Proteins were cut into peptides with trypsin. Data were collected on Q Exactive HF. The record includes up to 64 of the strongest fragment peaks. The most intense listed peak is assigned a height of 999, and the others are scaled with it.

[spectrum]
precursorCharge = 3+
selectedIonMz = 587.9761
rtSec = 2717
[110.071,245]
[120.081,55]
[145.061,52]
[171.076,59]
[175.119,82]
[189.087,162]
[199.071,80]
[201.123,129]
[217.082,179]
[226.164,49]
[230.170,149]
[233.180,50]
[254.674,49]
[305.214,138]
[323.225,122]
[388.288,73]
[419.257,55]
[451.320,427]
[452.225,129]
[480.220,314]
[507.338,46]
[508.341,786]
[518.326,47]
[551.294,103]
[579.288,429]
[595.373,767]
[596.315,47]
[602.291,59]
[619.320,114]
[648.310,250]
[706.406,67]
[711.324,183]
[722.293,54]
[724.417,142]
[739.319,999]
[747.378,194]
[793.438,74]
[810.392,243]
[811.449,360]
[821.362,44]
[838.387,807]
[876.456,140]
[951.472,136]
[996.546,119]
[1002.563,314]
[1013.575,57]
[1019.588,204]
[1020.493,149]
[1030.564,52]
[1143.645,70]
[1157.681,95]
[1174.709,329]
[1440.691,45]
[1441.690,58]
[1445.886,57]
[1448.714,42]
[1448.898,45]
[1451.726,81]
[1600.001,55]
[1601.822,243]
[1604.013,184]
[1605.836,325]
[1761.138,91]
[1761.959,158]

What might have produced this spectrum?
DLNHVC(cam)VISESGK(tmtpro)
Match probability: 99%

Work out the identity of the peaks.
451.320: y1
226.164: y1++
508.341: y2
254.674: y2++
595.373: y3
724.417: y4
811.449: y5
480.220: b4
579.288: b5
739.319: b6
838.387: b7
951.472: b8
706.406: y4-H2O
793.438: y5-H2O
722.293: b6-NH3
821.362: b7-NH3
1020.493: b9-H2O
201.123: a2
452.225: a4
551.294: a5
711.324: a6
810.392: a7
145.061: internal SG
189.087: internal SE-CO
199.071: internal SE-H2O
217.082: internal SE
110.071: H immonium
305.214: whole tag

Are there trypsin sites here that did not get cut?
None present.